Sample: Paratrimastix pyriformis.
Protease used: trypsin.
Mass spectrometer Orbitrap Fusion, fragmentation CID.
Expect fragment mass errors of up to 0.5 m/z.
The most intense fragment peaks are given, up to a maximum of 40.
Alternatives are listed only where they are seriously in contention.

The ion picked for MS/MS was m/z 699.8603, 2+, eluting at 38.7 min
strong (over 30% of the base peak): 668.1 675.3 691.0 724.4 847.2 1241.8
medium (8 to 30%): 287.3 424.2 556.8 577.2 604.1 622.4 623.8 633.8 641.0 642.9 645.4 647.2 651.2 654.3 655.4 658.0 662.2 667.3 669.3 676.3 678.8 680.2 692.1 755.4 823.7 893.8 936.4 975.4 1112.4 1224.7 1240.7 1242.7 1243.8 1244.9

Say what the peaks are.
y6 (675.3) | y8 +GD (847.2) | y9 +Q (975.4) | y10 +H (1112.4) | y10²⁺ (556.8) | b2 +[+229.1629]-GH (424.2) | b5 +QGD (724.4) | b7 +VL (936.4) | b9²⁺ +C[+57.0215]G (577.2) | precursor-H2O²⁺ (691.0) | y6 isotope (676.3)

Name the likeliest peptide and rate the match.
- [+229.1629]-GHQGDVLC[+57.0215]GAR | 0.99

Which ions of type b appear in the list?
b2, b5, b7 and b9.

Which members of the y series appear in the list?
y6, y8, y9 and y10.

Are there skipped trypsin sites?
Zero missed sites.

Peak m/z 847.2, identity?
What appears at m/z 847.2 is y8, namely the last 8 residues (GDVLCGAR), charge 1+.